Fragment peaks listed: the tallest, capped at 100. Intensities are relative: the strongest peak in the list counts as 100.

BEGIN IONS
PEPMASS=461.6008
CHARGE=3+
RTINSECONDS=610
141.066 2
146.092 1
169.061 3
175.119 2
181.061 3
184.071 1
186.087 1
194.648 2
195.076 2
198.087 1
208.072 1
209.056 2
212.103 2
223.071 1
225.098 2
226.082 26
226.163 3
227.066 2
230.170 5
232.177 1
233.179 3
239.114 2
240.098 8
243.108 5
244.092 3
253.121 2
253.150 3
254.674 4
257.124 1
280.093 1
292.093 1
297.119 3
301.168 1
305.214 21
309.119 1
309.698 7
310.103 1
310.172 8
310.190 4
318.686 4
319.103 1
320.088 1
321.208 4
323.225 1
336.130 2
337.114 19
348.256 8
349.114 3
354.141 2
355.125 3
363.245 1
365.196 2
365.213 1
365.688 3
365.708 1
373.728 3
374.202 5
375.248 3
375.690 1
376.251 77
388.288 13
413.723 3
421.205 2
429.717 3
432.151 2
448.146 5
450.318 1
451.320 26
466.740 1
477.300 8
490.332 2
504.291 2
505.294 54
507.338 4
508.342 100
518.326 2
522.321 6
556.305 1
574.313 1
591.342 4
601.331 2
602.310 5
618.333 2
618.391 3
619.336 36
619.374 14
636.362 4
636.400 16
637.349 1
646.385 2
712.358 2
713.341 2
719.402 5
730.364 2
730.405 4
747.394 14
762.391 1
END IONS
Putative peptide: (+304.21)-AENQQGK(+304.21)
How sure: 0.98
Also possible: -
Modified residues: a TMTpro tag on the N-terminus and a TMTpro tag on K7; Molecular formula: C46[13C]14H101N13[15N]4O19; Theoretical neutral mass: 1381.7811 Da; Share of listed intensity explained: 69%; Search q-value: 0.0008; Taxon: Mus musculus; Residues whose order the peaks leave open: none
Fragment annotation: 186.087 [QG internal], 226.082 [EN-18 internal], 226.163 [y1^2+], 243.108 [NQ internal], 244.092 [EN internal], 254.674 [y2^2+], 257.124 [QQ internal], 305.214 [tag ion], 310.190 [y3-17^2+], 348.256 [a1], 376.251 [b1], 451.320 [y1], 477.300 [a2], 490.332 [y2-18], 505.294 [b2], 508.342 [y2], 591.342 [a3], 601.331 [b3-18], 602.310 [b3-17], 618.391 [y3-18], 619.336 [b3], 619.374 [y3-17], 636.400 [y3], 719.402 [a4], 730.364 [b4-17], 747.394 [b4]

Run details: Organism of origin: Mus musculus. The protease here was trypsin. Frag. method: HCD.